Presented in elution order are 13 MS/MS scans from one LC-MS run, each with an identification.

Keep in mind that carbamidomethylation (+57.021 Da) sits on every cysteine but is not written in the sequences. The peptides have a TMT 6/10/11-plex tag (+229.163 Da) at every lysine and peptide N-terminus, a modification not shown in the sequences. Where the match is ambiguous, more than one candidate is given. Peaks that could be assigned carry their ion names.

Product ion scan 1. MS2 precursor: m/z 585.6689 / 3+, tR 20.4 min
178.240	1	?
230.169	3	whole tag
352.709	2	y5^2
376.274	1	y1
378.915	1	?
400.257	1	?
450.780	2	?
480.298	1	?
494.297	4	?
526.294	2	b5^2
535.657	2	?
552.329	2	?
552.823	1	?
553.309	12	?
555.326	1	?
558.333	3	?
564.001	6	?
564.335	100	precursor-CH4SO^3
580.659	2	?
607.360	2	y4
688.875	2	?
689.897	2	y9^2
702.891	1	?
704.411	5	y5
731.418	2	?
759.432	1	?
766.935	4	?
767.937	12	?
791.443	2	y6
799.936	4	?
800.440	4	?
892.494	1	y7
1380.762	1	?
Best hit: M[Oxidation]KETSPSGSK (prob. 90%)
Share of listed intensity explained: 63%; Bond coverage: 6 of 9

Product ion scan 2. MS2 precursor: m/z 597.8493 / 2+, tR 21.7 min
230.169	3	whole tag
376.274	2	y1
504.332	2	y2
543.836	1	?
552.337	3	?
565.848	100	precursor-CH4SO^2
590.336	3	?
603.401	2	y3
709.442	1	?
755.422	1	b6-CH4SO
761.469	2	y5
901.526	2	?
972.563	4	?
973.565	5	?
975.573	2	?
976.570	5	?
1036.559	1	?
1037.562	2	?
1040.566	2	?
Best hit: GM[Oxidation]GTVQK (prob. 90%)
Share of listed intensity explained: 78%; Bond coverage: 4 of 6

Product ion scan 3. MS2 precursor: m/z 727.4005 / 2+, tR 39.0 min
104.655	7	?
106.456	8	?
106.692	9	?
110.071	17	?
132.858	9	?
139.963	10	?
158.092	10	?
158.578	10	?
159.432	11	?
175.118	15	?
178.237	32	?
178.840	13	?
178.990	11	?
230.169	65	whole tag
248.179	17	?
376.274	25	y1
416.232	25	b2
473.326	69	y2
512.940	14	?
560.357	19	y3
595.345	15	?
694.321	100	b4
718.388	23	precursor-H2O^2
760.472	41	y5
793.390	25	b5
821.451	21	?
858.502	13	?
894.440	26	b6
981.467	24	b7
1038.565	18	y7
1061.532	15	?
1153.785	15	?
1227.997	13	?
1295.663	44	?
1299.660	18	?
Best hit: GEYDVTSPK (prob. 99%)
Share of listed intensity explained: 57%; Bond coverage: 6 of 8

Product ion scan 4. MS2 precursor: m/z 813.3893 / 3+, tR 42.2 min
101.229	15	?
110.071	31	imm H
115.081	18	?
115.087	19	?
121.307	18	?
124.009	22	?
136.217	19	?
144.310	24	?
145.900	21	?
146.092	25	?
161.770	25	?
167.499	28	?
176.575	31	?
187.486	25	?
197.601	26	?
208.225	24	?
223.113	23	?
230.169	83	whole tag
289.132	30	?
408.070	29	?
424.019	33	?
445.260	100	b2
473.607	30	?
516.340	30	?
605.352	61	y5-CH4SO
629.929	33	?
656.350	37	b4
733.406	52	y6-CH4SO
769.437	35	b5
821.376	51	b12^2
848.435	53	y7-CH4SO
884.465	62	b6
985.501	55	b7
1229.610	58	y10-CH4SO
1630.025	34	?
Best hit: SQPNLDTCPFHDQPHLM[Oxidation]R (prob. 90%)
Share of listed intensity explained: 54%; Bond coverage: 6 of 17

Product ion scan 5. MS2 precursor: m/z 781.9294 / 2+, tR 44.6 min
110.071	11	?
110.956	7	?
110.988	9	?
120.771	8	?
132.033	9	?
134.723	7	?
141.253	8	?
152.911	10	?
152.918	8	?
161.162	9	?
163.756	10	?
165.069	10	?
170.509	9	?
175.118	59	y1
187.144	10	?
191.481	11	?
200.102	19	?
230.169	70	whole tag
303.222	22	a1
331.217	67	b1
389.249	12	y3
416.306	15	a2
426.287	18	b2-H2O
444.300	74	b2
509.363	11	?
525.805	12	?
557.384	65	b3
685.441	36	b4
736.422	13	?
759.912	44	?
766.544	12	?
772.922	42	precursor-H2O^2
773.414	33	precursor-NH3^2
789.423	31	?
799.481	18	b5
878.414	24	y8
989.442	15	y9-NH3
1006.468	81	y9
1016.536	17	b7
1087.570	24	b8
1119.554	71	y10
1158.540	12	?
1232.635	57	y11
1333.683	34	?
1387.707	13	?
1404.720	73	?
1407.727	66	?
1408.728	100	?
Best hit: TLIQNCGASTIR (prob. 99%)
Share of listed intensity explained: 59%; Bond coverage: 9 of 11

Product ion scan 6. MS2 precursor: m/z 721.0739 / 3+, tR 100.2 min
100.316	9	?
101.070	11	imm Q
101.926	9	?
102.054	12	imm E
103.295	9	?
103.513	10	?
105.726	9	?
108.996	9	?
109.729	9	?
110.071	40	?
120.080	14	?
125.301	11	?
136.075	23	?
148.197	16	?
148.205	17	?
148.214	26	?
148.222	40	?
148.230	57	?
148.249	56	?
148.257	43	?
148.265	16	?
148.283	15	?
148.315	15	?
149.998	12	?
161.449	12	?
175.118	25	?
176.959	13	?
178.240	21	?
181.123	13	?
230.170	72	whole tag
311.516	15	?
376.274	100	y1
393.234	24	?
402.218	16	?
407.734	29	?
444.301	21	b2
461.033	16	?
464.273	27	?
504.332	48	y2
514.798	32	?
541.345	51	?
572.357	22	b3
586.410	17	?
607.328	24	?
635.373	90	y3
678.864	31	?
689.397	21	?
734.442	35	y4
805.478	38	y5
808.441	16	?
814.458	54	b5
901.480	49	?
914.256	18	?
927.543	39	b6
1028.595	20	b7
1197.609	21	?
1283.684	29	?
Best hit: TIQQNITEQAAVMQK (prob. 99%)
Share of listed intensity explained: 36%; Bond coverage: 10 of 14

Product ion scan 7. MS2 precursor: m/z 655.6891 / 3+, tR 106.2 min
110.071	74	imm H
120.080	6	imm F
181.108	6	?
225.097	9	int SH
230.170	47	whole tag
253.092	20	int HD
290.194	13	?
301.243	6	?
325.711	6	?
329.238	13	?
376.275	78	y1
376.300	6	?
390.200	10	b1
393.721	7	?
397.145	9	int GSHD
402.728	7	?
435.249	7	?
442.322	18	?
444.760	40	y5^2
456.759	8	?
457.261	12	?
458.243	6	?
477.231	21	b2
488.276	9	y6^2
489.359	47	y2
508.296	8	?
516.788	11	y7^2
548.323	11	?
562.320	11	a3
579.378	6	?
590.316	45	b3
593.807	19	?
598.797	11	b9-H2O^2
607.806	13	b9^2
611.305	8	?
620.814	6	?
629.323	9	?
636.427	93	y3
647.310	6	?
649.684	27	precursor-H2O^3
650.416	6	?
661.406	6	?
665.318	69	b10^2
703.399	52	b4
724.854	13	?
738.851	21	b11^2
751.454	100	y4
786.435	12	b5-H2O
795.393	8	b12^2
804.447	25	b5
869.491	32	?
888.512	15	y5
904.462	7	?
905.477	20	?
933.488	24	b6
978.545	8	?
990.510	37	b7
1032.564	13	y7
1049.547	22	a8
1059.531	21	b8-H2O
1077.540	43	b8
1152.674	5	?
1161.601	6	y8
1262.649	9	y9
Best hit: CSLLTEGSHDFLK (prob. 99%)
Share of listed intensity explained: 79%; Bond coverage: 12 of 12
Probably co-isolated: IVHAFDM[Oxidation]EDLGDK (3+), giving b2 442.322, y3 548.323, b3 579.378, b4 650.416, y4 661.406, y6 905.477

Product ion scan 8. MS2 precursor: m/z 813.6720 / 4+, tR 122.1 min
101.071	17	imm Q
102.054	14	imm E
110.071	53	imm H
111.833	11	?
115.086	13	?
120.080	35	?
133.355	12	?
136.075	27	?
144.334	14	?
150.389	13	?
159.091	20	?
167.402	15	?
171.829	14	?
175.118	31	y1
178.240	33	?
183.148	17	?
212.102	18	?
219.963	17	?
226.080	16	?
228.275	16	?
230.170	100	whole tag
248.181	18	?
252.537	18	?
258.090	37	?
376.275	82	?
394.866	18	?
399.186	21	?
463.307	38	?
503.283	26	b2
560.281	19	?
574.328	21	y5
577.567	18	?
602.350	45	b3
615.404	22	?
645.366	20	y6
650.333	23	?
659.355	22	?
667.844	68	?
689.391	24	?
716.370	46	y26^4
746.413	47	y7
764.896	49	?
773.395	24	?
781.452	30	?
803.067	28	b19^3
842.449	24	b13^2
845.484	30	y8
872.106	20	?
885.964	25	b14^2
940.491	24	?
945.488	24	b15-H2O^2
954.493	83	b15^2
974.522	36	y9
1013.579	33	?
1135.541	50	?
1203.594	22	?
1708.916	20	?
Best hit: CLVPEGATELRLDSHPCLEVTAASLQR (prob. 90%)
Share of listed intensity explained: 40%; Bond coverage: 12 of 26

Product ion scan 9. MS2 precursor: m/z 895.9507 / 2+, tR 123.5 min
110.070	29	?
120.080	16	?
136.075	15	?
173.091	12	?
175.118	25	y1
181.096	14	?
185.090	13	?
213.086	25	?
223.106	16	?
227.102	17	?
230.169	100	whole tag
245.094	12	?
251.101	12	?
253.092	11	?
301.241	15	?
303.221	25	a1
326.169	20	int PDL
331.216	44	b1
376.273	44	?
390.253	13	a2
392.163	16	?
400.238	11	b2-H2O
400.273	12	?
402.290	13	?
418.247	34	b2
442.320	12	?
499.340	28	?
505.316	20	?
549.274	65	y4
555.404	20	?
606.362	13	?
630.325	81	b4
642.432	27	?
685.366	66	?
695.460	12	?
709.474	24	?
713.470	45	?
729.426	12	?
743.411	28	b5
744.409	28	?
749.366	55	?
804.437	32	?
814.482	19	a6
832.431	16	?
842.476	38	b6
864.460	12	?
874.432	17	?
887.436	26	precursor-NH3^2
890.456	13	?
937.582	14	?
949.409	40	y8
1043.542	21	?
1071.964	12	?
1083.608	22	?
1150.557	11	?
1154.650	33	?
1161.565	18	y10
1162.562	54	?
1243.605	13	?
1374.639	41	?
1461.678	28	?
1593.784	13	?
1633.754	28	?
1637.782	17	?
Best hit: TSPDLVPMGDWTSR (prob. 99%)
Share of listed intensity explained: 36%; Bond coverage: 7 of 13

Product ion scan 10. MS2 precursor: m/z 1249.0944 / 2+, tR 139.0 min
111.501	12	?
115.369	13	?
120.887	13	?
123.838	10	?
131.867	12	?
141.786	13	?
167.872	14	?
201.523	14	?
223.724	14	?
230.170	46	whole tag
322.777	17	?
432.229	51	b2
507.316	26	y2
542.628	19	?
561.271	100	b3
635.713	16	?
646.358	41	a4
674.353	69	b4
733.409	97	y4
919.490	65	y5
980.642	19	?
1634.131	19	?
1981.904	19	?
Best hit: SDELPNQMSMTDWPEMK (prob. 90%)
Share of listed intensity explained: 69%; Bond coverage: 6 of 16

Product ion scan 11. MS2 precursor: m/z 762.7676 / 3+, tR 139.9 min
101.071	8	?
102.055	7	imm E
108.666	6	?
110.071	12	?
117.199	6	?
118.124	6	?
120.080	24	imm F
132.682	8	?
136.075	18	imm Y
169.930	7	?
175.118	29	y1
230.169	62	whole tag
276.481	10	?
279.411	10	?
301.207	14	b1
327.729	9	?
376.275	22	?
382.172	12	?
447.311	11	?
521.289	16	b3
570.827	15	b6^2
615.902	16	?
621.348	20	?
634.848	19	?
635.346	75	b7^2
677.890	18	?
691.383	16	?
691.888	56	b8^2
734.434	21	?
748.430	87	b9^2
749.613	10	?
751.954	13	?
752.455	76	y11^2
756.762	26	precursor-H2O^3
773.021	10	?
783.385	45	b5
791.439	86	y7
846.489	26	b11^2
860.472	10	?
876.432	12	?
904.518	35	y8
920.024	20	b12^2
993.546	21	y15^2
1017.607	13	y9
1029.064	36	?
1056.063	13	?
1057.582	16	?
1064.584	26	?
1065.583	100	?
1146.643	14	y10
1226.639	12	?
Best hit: AGYFDKEIIPVFVSSR (prob. 99%)
Share of listed intensity explained: 61%; Bond coverage: 10 of 15

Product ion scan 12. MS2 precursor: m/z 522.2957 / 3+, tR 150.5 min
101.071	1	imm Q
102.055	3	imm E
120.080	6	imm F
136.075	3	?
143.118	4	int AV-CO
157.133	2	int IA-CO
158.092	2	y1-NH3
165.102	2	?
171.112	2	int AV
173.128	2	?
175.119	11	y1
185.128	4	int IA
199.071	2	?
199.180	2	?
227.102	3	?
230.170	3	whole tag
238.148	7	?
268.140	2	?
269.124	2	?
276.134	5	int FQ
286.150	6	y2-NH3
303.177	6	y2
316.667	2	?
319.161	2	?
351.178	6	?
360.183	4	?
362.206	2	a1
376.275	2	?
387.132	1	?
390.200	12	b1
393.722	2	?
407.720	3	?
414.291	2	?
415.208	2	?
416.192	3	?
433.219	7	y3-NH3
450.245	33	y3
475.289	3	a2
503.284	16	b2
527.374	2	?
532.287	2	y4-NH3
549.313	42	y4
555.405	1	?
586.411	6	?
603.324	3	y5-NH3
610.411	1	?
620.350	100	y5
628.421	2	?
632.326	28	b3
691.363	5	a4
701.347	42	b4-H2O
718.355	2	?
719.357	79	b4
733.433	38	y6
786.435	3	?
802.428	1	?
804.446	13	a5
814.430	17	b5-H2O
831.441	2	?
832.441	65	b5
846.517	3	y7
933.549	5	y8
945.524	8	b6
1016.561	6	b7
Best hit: CIESLIAVFQR (prob. 99%)
Share of listed intensity explained: 89%; Bond coverage: 10 of 10

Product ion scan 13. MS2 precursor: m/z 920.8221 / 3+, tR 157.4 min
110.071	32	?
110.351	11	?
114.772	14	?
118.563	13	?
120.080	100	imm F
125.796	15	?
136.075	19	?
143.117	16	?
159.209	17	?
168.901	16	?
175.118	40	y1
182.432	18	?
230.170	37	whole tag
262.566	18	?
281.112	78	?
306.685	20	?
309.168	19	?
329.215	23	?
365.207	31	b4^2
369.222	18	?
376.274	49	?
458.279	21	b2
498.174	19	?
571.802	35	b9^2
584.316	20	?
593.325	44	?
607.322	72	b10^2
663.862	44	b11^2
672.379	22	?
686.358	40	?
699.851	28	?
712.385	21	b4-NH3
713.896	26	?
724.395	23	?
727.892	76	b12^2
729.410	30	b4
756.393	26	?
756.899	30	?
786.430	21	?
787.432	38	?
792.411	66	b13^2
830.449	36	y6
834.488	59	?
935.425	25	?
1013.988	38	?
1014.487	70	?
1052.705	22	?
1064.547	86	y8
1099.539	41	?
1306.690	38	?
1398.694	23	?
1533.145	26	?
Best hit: LDRDPASGTALQEISFWLNLER (prob. 90%)
Share of listed intensity explained: 39%; Bond coverage: 10 of 21

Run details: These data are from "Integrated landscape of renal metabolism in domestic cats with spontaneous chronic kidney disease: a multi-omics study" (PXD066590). The sample is from Felis catus. Sample conditions: material: kidney cortex. Enzymatic digestion was performed using trypsin. Data acquired on Orbitrap Fusion Lumos.